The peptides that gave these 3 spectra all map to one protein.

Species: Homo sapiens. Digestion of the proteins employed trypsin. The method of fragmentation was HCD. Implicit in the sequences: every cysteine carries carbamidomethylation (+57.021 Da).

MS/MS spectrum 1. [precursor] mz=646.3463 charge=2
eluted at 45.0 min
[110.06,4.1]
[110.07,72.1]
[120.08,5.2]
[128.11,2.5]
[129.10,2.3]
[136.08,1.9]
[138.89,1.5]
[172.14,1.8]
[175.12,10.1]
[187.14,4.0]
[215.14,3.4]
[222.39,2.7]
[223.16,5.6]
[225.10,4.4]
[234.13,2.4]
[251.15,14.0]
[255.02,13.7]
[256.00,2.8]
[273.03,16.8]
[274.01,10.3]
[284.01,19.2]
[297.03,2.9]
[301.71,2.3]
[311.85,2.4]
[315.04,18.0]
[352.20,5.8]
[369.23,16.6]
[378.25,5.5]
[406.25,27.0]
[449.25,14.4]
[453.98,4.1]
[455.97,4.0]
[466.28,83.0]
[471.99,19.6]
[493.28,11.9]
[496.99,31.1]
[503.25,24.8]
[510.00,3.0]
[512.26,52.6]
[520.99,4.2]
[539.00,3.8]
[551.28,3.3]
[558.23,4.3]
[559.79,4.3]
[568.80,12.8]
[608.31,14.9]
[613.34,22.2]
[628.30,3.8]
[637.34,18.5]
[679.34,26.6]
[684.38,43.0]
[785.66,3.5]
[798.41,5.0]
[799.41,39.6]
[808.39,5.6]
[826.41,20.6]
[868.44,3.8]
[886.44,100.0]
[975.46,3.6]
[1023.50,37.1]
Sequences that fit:
1) (ac)-LLHSDAFPPPR	0.99
Fragment assignments:
[110.06,4.1] [?]
[110.07,72.1] [imm. H]
[120.08,5.2] [imm. F]
[128.11,2.5] [a1]
[129.10,2.3] [?]
[136.08,1.9] [?]
[138.89,1.5] [?]
[172.14,1.8] [?]
[175.12,10.1] [y1]
[187.14,4.0] [?]
[215.14,3.4] [?]
[222.39,2.7] [?]
[223.16,5.6] [internal LH-CO]
[225.10,4.4] [internal HS]
[234.13,2.4] [?]
[251.15,14.0] [internal LH]
[255.02,13.7] [?]
[256.00,2.8] [?]
[273.03,16.8] [?]
[274.01,10.3] [?]
[284.01,19.2] [?]
[297.03,2.9] [?]
[301.71,2.3] [?]
[311.85,2.4] [?]
[315.04,18.0] [?]
[352.20,5.8] [y3-NH3]
[369.23,16.6] [y3]
[378.25,5.5] [a3]
[406.25,27.0] [b3]
[449.25,14.4] [y4-NH3]
[453.98,4.1] [?]
[455.97,4.0] [?]
[466.28,83.0] [y4]
[471.99,19.6] [?]
[493.28,11.9] [b4]
[496.99,31.1] [?]
[503.25,24.8] [y9-H2O^2+]
[510.00,3.0] [?]
[512.26,52.6] [y9^2+]
[520.99,4.2] [?]
[539.00,3.8] [?]
[551.28,3.3] [?]
[558.23,4.3] [?]
[559.79,4.3] [y10-H2O^2+]
[568.80,12.8] [y10^2+]
[608.31,14.9] [b5]
[613.34,22.2] [y5]
[628.30,3.8] [?]
[637.34,18.5] [parent-H2O^2+]
[679.34,26.6] [b6]
[684.38,43.0] [y6]
[785.66,3.5] [?]
[798.41,5.0] [a7]
[799.41,39.6] [y7]
[808.39,5.6] [b7-H2O]
[826.41,20.6] [b7]
[868.44,3.8] [y8-H2O]
[886.44,100.0] [y8]
[975.46,3.6] [?]
[1023.50,37.1] [y9]

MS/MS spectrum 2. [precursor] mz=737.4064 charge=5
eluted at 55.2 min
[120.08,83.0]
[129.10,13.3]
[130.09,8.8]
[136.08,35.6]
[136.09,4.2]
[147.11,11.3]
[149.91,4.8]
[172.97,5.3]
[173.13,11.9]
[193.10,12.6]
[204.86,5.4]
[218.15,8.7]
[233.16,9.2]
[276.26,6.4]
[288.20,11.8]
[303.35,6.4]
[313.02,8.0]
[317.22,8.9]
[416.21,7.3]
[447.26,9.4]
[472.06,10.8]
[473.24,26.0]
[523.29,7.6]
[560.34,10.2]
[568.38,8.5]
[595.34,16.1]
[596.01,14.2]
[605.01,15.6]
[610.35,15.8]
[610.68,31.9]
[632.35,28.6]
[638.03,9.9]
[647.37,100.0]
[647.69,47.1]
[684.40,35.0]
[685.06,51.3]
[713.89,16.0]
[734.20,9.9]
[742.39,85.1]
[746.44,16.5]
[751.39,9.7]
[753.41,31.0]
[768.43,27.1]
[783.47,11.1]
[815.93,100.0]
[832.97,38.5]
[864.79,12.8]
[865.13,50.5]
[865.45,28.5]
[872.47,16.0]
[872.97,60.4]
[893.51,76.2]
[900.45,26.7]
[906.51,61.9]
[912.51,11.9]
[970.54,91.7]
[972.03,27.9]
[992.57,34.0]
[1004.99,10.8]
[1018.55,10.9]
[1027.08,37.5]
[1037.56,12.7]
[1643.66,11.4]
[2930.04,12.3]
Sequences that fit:
1) IRVSVEVEKPREELFQLFGYGDVVFVSKDVAK	0.99
Fragment assignments:
[120.08,83.0] [imm. F]
[129.10,13.3] [y1-H2O]
[130.09,8.8] [y1-NH3]
[136.08,35.6] [imm. Y]
[136.09,4.2] [?]
[147.11,11.3] [y1]
[149.91,4.8] [?]
[172.97,5.3] [?]
[173.13,11.9] [?]
[193.10,12.6] [?]
[204.86,5.4] [?]
[218.15,8.7] [y2]
[233.16,9.2] [?]
[276.26,6.4] [?]
[288.20,11.8] [?]
[303.35,6.4] [?]
[313.02,8.0] [?]
[317.22,8.9] [y3]
[416.21,7.3] [?]
[447.26,9.4] [y8^2+]
[472.06,10.8] [?]
[473.24,26.0] [?]
[523.29,7.6] [?]
[560.34,10.2] [y5]
[568.38,8.5] [?]
[595.34,16.1] [?]
[596.01,14.2] [?]
[605.01,15.6] [?]
[610.35,15.8] [?]
[610.68,31.9] [?]
[632.35,28.6] [y12^2+]
[638.03,9.9] [?]
[647.37,100.0] [y6]
[647.69,47.1] [?]
[684.40,35.0] [b6]
[685.06,51.3] [b17^3+]
[713.89,16.0] [y13^2+]
[734.20,9.9] [?]
[742.39,85.1] [y14^2+]
[746.44,16.5] [y7]
[751.39,9.7] [?]
[753.41,31.0] [?]
[768.43,27.1] [?]
[783.47,11.1] [b7]
[815.93,100.0] [y15^2+]
[832.97,38.5] [b14^2+]
[864.79,12.8] [b22^3+]
[865.13,50.5] [?]
[865.45,28.5] [?]
[872.47,16.0] [y16^2+]
[872.97,60.4] [?]
[893.51,76.2] [y8]
[900.45,26.7] [?]
[906.51,61.9] [b15^2+]
[912.51,11.9] [b8]
[970.54,91.7] [b16^2+]
[972.03,27.9] [?]
[992.57,34.0] [y9]
[1004.99,10.8] [?]
[1018.55,10.9] [?]
[1027.08,37.5] [b17^2+]
[1037.56,12.7] [?]
[1643.66,11.4] [?]
[2930.04,12.3] [?]

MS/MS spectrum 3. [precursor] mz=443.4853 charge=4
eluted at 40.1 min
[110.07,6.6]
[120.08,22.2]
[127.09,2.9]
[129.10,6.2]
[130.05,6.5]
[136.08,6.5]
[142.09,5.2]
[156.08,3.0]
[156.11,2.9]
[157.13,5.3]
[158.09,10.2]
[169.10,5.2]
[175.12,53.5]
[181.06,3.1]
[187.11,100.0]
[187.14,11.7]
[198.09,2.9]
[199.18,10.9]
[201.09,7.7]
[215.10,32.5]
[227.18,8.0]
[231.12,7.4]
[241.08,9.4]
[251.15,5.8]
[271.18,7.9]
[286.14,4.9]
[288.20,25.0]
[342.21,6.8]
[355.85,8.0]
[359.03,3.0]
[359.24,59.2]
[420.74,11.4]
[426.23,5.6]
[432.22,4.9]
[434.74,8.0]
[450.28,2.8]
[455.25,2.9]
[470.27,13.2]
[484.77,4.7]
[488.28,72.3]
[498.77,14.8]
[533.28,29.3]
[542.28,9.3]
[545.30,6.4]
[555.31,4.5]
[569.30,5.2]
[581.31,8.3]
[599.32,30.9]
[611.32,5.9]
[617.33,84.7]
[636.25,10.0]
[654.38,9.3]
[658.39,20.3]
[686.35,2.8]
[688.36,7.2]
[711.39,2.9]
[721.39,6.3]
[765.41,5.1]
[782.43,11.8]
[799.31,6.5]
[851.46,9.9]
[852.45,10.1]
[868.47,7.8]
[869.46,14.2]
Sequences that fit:
1) DVAKHLGFQSAEEALR	0.99
Fragment assignments:
[110.07,6.6] [imm. H]
[120.08,22.2] [imm. F]
[127.09,2.9] [?]
[129.10,6.2] [?]
[130.05,6.5] [?]
[136.08,6.5] [?]
[142.09,5.2] [?]
[156.08,3.0] [?]
[156.11,2.9] [?]
[157.13,5.3] [?]
[158.09,10.2] [y1-NH3]
[169.10,5.2] [?]
[175.12,53.5] [y1]
[181.06,3.1] [?]
[187.11,100.0] [a2]
[187.14,11.7] [?]
[198.09,2.9] [?]
[199.18,10.9] [?]
[201.09,7.7] [internal AE]
[215.10,32.5] [b2]
[227.18,8.0] [?]
[231.12,7.4] [?]
[241.08,9.4] [?]
[251.15,5.8] [internal HL]
[271.18,7.9] [y2-NH3]
[286.14,4.9] [b3]
[288.20,25.0] [y2]
[342.21,6.8] [y3-NH3]
[355.85,8.0] [?]
[359.03,3.0] [?]
[359.24,59.2] [y3]
[420.74,11.4] [?]
[426.23,5.6] [?]
[432.22,4.9] [?]
[434.74,8.0] [b8^2+]
[450.28,2.8] [internal AKHL]
[455.25,2.9] [?]
[470.27,13.2] [y4-H2O]
[484.77,4.7] [?]
[488.28,72.3] [y4]
[498.77,14.8] [b9^2+]
[533.28,29.3] [b5-H2O]
[542.28,9.3] [b10^2+]
[545.30,6.4] [?]
[555.31,4.5] [?]
[569.30,5.2] [?]
[581.31,8.3] [?]
[599.32,30.9] [y5-H2O]
[611.32,5.9] [?]
[617.33,84.7] [y5]
[636.25,10.0] [?]
[654.38,9.3] [?]
[658.39,20.3] [?]
[686.35,2.8] [?]
[688.36,7.2] [y6]
[711.39,2.9] [?]
[721.39,6.3] [b7]
[765.41,5.1] [?]
[782.43,11.8] [?]
[799.31,6.5] [?]
[851.46,9.9] [?]
[852.45,10.1] [?]
[868.47,7.8] [b8]
[869.46,14.2] [?]

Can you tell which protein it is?
Ketohexokinase (KHK, P50053).

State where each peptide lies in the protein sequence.
IRVSVEVEKPREELFQLFGYGDVVFVSKDVAK (166-197), DVAKHLGFQSAEEALR (194-209), LLHSDAFPPPR (239-249).

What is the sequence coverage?
Out of 298 residues, 55; that is 18%.